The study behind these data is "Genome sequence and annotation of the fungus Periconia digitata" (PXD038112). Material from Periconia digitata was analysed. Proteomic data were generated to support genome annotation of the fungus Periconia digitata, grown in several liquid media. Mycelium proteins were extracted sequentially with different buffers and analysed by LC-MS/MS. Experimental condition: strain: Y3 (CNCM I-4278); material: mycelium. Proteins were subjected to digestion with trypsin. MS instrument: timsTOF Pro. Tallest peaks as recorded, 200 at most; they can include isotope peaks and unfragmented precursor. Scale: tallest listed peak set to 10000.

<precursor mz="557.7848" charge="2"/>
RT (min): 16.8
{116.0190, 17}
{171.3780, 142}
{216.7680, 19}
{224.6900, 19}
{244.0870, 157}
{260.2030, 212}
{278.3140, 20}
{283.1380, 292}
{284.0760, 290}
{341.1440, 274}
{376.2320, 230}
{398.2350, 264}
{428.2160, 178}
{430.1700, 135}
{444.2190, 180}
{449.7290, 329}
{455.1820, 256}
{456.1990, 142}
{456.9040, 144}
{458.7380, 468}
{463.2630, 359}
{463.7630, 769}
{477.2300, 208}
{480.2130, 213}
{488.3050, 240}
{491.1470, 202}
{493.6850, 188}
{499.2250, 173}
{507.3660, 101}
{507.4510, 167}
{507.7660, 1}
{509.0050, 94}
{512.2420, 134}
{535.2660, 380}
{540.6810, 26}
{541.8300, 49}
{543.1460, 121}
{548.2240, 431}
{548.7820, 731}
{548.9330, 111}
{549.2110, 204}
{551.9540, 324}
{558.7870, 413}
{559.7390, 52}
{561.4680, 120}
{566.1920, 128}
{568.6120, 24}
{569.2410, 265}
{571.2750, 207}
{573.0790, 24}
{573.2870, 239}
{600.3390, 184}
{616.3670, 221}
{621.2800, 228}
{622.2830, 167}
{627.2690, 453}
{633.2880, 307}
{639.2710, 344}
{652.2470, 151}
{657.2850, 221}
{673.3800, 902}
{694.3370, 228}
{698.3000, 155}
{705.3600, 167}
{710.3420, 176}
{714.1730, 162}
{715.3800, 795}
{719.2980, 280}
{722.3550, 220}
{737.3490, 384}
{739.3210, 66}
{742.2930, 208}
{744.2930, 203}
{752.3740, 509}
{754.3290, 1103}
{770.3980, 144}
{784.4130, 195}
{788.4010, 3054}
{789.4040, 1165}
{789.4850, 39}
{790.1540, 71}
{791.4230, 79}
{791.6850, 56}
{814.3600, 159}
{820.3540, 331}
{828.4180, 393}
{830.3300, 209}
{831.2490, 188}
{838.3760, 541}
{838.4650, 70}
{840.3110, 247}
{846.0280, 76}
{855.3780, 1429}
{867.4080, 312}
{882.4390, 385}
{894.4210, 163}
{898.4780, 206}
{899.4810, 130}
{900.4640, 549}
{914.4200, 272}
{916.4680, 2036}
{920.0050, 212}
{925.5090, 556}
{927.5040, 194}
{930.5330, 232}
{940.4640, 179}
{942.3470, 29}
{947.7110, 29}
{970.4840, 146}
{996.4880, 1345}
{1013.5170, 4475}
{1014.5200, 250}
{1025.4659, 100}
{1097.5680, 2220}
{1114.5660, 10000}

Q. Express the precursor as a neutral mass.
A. From (m/z − 1.00728) × 2 we get 1113.555 Da.

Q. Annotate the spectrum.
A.
341.1440  int(PQD)
449.7290  y9-H2O++
455.1820  int(PQDGG)
458.7380  y9++
488.3050  y4+
548.7820  precursor-H2O++
616.3670  y6+
627.2690  b7+
673.3800  y7+
770.3980  y8-H2O+
788.4010  y8+
789.4040  y8+ isotope
855.3780  b9+
916.4680  y9+
996.4880  y10-NH3+
1013.5170  y10+
1014.5200  y10+ isotope
1114.5660  precursor+

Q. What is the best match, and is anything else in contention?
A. TPQDGGALDLK
ID confidence: confident, 99%

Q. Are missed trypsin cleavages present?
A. Zero missed sites.

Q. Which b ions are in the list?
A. b7 and b9.